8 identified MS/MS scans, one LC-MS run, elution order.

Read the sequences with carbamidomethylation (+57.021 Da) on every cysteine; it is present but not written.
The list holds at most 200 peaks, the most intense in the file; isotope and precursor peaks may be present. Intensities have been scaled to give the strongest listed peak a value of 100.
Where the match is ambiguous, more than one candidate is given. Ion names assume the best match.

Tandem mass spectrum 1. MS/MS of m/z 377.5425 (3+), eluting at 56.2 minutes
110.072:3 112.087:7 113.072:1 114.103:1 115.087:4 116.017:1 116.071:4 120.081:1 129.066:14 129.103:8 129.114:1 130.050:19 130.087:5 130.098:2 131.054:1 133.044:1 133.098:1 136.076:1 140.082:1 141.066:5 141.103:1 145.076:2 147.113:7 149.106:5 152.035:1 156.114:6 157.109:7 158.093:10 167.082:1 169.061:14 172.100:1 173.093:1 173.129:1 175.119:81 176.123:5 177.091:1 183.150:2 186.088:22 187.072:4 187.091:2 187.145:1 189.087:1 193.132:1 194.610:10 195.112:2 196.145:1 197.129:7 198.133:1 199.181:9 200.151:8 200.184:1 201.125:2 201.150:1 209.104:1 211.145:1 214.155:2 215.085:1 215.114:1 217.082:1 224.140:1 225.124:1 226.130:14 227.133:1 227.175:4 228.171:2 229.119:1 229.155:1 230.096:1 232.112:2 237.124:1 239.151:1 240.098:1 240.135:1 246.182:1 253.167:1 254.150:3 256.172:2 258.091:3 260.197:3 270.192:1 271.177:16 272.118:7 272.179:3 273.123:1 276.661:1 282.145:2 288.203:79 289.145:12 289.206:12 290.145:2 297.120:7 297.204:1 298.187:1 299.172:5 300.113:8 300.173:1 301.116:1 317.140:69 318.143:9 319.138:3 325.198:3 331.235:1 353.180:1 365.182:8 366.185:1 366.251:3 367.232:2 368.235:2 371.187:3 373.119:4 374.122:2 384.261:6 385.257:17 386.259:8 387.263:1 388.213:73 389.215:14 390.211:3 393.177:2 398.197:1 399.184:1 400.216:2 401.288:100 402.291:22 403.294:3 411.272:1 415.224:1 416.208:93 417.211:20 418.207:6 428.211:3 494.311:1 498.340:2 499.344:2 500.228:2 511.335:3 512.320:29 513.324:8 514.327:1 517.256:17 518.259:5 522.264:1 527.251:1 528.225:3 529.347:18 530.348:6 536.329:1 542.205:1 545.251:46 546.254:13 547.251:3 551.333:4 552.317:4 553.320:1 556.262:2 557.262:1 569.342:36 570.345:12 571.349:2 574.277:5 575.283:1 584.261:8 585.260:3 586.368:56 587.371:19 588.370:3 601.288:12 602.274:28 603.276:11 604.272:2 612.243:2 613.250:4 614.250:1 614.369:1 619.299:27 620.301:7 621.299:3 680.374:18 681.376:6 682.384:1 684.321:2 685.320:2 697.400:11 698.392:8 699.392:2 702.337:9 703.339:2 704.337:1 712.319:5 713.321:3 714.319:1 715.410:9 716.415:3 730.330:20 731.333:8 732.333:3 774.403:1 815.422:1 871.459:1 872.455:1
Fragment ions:
112.09 imm R-NH3
129.11 a1
133.04 imm C(cam)
157.11 y1-H2O
158.09 y1-NH3
169.06 int. EG-H2O
175.12 y1
176.12 y1 13C
186.09 int. GQ
187.07 int. EG
187.09 int. GQ 13C
199.18 int. LL-CO
200.18 int. LL-CO 13C
201.13 int. VE-CO
201.15 y3++
227.18 int. LL
229.12 int. VE
270.19 y2-H2O
271.18 y2-NH3
272.18 y2-NH3 13C
288.20 y2
289.15 a2
289.21 y2 13C
290.15 a2 13C
299.17 int. GQL
300.11 b2-NH3
300.17 int. GQL 13C
301.12 b2-NH3 13C
317.14 b2
318.14 b2 13C
384.26 y3-NH3
388.21 a3
389.22 a3 13C
398.20 b3-H2O
399.18 b3-NH3
401.29 y3
402.29 y3 13C
403.29 y3 13C2
416.21 b3
417.21 b3 13C
511.34 y4-H2O
512.32 y4-NH3
513.32 y4-NH3 13C
514.33 y4-NH3 13C2
517.26 a4
518.26 a4 13C
528.23 b4-NH3
529.35 y4
530.35 y4 13C
545.25 b4
546.25 b4 13C
569.34 y5-NH3
570.35 y5-NH3 13C
571.35 y5-NH3 13C2
574.28 a5
575.28 a5 13C
584.26 b5-H2O
585.26 b5-H2O 13C
586.37 y5
587.37 y5 13C
588.37 y5 13C2
602.27 b5
603.28 b5 13C
697.40 y6-H2O
702.34 a6
703.34 a6 13C
704.34 a6 13C2
712.32 b6-H2O
713.32 b6-H2O 13C
714.32 b6-H2O 13C2
715.41 y6
716.42 y6 13C
730.33 b6
731.33 b6 13C
732.33 b6 13C2
ID: RCVEGQLLR (prob. 99%)

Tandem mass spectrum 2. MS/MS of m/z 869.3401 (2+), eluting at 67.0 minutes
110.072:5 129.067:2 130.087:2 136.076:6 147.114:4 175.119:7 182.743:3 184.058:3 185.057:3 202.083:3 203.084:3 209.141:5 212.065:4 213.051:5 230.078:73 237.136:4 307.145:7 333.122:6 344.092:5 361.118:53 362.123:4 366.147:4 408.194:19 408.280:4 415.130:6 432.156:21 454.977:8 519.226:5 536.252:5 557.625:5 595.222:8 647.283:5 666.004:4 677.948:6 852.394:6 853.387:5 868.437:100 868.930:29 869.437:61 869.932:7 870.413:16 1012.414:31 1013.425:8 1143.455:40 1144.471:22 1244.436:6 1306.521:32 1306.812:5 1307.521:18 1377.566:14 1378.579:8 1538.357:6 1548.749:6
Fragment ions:
130.09 y1-NH3
136.08 imm Y
147.11 y1
202.08 a2
203.08 int. MA
212.07 b2-H2O
213.05 b2-NH3
230.08 b2
307.15 y2
333.12 a3
344.09 b3-NH3
361.12 b3
362.12 b3 13C
366.15 int. MAY
408.19 y3
415.13 b4-NH3
432.16 b4
519.23 y4-NH3
536.25 y4
595.22 b5
647.28 y5-NH3
852.39 y7
1012.41 y8
1013.43 y8 13C
1143.46 y9
1306.52 y10
1307.52 y10 13C
1377.57 y11
1378.58 y11 13C
ID: DNMAYMCTSQQTCK (prob. 99%)

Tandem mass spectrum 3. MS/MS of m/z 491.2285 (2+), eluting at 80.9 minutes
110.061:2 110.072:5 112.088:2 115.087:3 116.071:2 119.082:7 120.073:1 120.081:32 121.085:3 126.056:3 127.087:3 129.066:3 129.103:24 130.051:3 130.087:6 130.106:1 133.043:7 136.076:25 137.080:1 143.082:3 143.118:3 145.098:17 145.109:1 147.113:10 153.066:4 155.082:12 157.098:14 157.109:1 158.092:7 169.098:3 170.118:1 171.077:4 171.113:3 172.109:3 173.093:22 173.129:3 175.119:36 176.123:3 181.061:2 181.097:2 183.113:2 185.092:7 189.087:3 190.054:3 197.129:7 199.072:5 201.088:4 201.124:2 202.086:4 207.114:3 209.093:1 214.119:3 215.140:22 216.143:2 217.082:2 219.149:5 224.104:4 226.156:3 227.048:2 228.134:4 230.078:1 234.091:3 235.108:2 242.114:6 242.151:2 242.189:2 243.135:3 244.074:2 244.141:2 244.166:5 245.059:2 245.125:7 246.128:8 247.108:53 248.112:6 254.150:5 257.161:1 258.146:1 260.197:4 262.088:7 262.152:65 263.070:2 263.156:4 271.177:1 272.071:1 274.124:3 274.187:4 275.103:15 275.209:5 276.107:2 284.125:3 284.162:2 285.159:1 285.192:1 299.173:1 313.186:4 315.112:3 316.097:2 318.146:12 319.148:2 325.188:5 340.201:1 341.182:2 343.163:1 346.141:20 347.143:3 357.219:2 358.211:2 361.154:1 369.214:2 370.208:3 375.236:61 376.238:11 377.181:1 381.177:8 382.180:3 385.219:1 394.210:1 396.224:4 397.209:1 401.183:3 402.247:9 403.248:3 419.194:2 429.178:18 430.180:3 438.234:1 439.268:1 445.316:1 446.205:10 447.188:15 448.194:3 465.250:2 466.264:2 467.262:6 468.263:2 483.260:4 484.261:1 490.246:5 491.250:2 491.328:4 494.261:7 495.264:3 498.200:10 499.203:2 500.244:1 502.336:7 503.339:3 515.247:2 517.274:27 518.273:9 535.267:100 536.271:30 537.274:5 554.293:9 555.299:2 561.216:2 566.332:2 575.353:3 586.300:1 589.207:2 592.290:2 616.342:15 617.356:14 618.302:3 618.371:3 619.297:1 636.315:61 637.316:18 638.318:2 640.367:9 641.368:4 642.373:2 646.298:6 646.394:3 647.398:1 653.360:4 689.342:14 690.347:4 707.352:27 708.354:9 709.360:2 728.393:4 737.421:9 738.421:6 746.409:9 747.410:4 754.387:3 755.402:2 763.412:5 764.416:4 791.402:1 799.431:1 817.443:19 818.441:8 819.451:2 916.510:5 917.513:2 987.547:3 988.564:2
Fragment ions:
112.09 imm R-NH3
133.04 imm C(cam)
136.08 imm Y
137.08 imm Y 13C
145.10 int. AT-CO
155.08 int. AT-H2O
157.11 y1-H2O
158.09 y1-NH3
173.09 int. AT
173.13 int. LS-CO
175.12 y1
176.12 y1 13C
183.11 int. LS-H2O
201.12 int. LS
207.11 int. YA-CO
234.09 int. TC-CO
235.11 int. YA
244.07 int. TC-H2O
244.14 y2-H2O
245.13 y2-NH3
246.13 int. CL-CO
247.11 a2
248.11 a2 13C
262.09 int. TC
262.15 y2
263.16 y2 13C
274.12 int. CL
275.10 b2
276.11 b2 13C
318.15 a3
319.15 a3 13C
346.14 b3
347.14 b3 13C
358.21 y3-NH3
361.15 int. CLS
375.24 y3
376.24 y3 13C
419.19 a4
429.18 b4-H2O
430.18 b4-H2O 13C
446.21 int. ATCL
447.19 b4
448.19 b4 13C
535.27 y4
536.27 y4 13C
537.27 y4 13C2
589.21 b5-H2O
618.30 y5-H2O
636.32 y5
637.32 y5 13C
638.32 y5 13C2
689.34 y6-H2O
690.35 y6-H2O 13C
707.35 y6
708.35 y6 13C
709.36 y6 13C2
ID: [Gln->pyro-Glu]-QYATCLSR (prob. 99%)

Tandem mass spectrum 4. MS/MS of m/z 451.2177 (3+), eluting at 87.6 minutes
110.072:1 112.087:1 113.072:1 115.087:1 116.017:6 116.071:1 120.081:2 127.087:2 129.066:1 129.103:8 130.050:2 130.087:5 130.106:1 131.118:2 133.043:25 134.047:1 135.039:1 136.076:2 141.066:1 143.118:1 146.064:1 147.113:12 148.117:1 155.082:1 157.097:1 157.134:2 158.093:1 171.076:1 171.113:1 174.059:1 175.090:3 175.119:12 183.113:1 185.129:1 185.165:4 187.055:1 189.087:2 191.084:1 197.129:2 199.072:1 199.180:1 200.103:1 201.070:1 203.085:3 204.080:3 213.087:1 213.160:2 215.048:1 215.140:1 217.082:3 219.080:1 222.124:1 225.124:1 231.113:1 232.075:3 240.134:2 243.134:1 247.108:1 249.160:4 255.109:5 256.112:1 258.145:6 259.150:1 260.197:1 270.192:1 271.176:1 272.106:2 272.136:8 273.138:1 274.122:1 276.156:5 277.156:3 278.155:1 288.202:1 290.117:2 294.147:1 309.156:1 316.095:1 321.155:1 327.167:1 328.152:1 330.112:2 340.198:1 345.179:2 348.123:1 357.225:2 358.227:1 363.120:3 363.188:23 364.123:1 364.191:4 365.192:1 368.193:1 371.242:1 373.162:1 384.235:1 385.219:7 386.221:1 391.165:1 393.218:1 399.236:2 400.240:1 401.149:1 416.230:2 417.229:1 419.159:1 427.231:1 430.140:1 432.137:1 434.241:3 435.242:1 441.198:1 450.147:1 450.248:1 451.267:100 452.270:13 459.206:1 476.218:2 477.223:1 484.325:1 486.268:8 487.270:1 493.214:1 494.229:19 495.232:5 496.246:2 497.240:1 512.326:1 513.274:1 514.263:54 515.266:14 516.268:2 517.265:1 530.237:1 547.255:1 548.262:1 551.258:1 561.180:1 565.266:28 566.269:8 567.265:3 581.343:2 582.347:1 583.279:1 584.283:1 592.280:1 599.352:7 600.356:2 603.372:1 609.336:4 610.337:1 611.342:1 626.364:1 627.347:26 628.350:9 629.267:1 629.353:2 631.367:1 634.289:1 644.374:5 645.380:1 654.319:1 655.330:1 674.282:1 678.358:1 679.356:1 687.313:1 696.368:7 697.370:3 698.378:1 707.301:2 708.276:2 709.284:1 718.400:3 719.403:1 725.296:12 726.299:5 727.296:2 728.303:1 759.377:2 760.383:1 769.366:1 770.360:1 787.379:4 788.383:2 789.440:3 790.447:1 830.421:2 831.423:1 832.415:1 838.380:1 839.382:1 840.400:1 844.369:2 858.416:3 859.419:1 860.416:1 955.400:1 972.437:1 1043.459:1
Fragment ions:
112.09 imm R-NH3
129.10 y1-H2O
130.09 y1-NH3
130.11 y1-H2O 13C
133.04 imm C(cam)
134.05 imm C(cam) 13C
147.11 y1
148.12 y1 13C
175.09 int. AM-CO
189.09 int. SE-CO
191.08 int. MS-CO
199.07 int. SE-H2O
201.07 int. MS-H2O
203.09 int. AM
204.08 int. CA-CO
215.14 int. IE-CO
217.08 int. SE
219.08 int. MS
225.12 int. IE-H2O
232.08 int. CA
243.13 int. IE
255.11 b2-NH3
256.11 b2-NH3 13C
258.15 y2-H2O
259.15 y2-H2O 13C
270.19 int. RI
272.11 int. AMS-H2O
272.14 b2
273.14 b2 13C
274.12 int. LC
276.16 y2
290.12 int. AMS
330.11 int. MSE-H2O
345.18 y3-H2O
348.12 int. MSE
357.23 a3
358.23 a3 13C
363.19 y3
364.19 y3 13C
365.19 y3 13C2
368.19 b3-NH3
385.22 b3
386.22 b3 13C
399.24 int. RIE
400.24 int. RIE 13C
419.16 int. AMSE
450.15 int. CAMS
476.22 y4-H2O
477.22 y4-H2O 13C
486.27 a4
487.27 a4 13C
494.23 y4
495.23 y4 13C
497.24 b4-NH3
514.26 b4
515.27 b4 13C
516.27 b4 13C2
530.24 b9-NH3++
547.26 y5-H2O
548.26 y5-H2O 13C
565.27 y5
566.27 y5 13C
599.35 a5
600.36 a5 13C
609.34 b5-H2O
610.34 b5-H2O 13C
611.34 b5-H2O 13C2
627.35 b5
628.35 b5 13C
629.35 b5 13C2
708.28 y6-NH3
709.28 y6-NH3 13C
725.30 y6
726.30 y6 13C
727.30 y6 13C2
728.30 y6 13C3
759.38 a6
760.38 a6 13C
769.37 b6-H2O
787.38 b6
788.38 b6 13C
830.42 a7
831.42 a7 13C
838.38 y7
839.38 y7 13C
840.40 b7-H2O
858.42 b7
859.42 b7 13C
860.42 b7 13C2
972.44 b8-NH3
ID: DRIELCAMSEK (prob. 99%)

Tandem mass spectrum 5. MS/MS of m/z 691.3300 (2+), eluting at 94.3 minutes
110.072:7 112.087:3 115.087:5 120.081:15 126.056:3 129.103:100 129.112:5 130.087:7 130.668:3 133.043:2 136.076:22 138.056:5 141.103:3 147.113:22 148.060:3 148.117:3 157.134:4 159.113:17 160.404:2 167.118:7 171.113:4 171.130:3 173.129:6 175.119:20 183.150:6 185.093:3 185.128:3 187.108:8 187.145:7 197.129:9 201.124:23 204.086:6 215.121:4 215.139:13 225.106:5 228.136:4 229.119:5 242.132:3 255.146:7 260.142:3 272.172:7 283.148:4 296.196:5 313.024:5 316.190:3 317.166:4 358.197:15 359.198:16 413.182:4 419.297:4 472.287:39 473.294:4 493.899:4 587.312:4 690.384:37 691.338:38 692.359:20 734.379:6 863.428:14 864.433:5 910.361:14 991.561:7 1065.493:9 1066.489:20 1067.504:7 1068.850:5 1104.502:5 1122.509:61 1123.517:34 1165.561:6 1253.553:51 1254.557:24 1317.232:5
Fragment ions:
112.09 imm R-NH3
120.08 imm F
173.13 int. IS-CO
175.12 y1
185.09 int. SP
201.12 int. IS
229.12 int. DI
242.13 b2-H2O
255.15 y2-NH3
260.14 b2
272.17 y2
317.17 b3
359.20 y3
472.29 y4
473.29 y4 13C
587.31 y5
734.38 y6
863.43 y7
864.43 y7 13C
910.36 b8
1065.49 y9
1104.50 y10-H2O
1122.51 y10
1123.52 y10 13C
1253.55 y11
1254.56 y11 13C
ID: KMGSDEFDISPR (prob. 90%)

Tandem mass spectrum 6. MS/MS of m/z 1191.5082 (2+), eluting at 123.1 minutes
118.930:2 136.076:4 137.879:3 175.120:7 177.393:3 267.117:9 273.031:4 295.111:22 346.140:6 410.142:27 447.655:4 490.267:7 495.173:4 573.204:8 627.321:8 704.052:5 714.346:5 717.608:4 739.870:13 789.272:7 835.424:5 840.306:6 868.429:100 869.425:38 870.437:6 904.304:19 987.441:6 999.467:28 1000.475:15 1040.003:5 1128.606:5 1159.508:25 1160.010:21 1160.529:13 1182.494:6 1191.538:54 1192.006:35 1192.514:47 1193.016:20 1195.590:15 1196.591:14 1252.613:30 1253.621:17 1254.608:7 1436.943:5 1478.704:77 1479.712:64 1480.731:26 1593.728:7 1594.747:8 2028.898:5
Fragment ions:
136.08 imm Y
175.12 y1
267.12 a2
295.11 b2
346.14 b3-CH4SO
410.14 b3
490.27 y4
495.17 int. DYTD
573.20 b4
627.32 y5
714.35 y6
739.87 y14++
789.27 b6
840.31 b7-CH4SO
868.43 y8
869.43 y8 13C
904.30 b7
999.47 y9
1000.48 y9 13C
1159.51 prec-CH4SO++
1160.01 prec-CH4SO++ 13C
1182.49 prec-H2O++
1195.59 y11
1196.59 y11 13C
1252.61 y12
1253.62 y12 13C
1478.70 y14
1479.71 y14 13C
1593.73 y15
ID: M[Oxidation]FDYTDDPEGPVMPGSHSVER (prob. 99%)

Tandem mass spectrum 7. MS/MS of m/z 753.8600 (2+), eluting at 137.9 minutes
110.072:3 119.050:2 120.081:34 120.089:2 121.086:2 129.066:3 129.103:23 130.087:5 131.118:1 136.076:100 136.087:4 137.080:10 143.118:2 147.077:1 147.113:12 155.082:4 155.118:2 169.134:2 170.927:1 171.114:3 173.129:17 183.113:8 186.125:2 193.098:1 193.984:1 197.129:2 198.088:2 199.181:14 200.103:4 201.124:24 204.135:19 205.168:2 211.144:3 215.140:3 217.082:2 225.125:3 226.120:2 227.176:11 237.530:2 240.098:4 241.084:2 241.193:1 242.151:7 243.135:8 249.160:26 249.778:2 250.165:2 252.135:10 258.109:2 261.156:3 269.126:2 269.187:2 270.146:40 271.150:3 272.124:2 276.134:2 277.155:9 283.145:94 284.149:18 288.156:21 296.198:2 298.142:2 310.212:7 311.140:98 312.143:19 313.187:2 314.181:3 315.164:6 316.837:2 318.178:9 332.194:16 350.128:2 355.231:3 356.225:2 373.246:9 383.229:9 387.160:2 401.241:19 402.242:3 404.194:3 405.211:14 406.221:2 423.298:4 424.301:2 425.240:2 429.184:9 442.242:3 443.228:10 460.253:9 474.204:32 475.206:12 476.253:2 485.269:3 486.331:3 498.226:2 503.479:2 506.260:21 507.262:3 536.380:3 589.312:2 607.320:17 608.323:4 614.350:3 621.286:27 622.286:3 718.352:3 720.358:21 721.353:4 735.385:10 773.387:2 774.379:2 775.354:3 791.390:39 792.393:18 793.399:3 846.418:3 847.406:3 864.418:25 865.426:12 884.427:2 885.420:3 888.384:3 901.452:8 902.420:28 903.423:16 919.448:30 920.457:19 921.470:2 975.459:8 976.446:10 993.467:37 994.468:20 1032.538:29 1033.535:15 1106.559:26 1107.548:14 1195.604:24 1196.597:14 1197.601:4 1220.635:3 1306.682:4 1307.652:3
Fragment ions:
120.08 imm F
121.09 imm F 13C
129.10 y1-H2O
130.09 y1-NH3
136.08 imm Y
137.08 imm Y 13C
143.12 int. AV-CO
147.11 y1
171.11 int. AV
200.10 int. QA
217.08 int. DT
242.15 int. IQ
249.16 int. YI-CO
250.17 int. YI-CO 13C
261.16 y2
277.16 int. YI
283.15 a2
284.15 a2 13C
311.14 b2
312.14 b2 13C
313.19 int. IQA
318.18 y3
405.21 y4
474.20 b3
475.21 b3 13C
476.25 int. YIQA
506.26 y5
507.26 y5 13C
621.29 y6
622.29 y6 13C
720.36 y7
773.39 y8-H2O
791.39 y8
792.39 y8 13C
793.40 y8 13C2
902.42 y9-NH3
903.42 y9-NH3 13C
919.45 y9
920.46 y9 13C
1032.54 y10
1033.54 y10 13C
1195.60 y11
1196.60 y11 13C
1197.60 y11 13C2
ID: YFYIQAVDTSGNK picked at isotope +1 (prob. 90%)

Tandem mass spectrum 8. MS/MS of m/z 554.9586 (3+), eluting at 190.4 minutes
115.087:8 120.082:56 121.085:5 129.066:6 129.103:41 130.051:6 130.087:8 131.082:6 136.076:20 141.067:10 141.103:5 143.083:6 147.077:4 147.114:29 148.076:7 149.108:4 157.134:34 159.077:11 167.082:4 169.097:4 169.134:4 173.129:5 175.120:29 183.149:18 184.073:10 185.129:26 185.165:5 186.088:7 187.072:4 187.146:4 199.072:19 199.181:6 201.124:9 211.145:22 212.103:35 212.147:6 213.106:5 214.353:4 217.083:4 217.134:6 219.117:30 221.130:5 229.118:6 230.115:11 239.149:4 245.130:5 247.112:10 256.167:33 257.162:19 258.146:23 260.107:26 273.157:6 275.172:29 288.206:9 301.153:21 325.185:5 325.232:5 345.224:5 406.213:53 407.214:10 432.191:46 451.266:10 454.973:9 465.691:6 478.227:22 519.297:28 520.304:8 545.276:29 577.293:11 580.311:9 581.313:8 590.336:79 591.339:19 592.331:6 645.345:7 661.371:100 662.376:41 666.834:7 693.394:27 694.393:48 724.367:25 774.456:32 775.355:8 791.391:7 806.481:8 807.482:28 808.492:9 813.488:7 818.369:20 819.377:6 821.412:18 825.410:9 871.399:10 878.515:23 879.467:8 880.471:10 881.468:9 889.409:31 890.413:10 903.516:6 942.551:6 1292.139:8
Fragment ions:
129.10 y1-H2O
130.09 y1-NH3
147.11 y1
219.12 a2
247.11 b2
256.17 int. AIA
257.16 y2-H2O
258.15 y2-NH3
275.17 y2
406.21 y3
407.21 y3 13C
432.19 b4
519.30 y4
520.30 y4 13C
545.28 b5
590.34 y5
591.34 y5 13C
661.37 y6
662.38 y6 13C
774.46 y7
818.37 b8
819.38 b8 13C
825.41 b9-CH4SO
871.40 b9-H2O
889.41 b9
890.41 b9 13C
ID: M[Oxidation]VGQLSEGAIAAIMQK (prob. 99%)

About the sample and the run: In terms of species, the sample is from Homo sapiens. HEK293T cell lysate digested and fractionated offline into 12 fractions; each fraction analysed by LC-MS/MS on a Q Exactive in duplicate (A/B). Sample details: strain: HEK293T; material: cells; method: Q Exactive, data-dependent MS/MS. The proteins underwent trypsin digestion. The fragmentation method was HCD.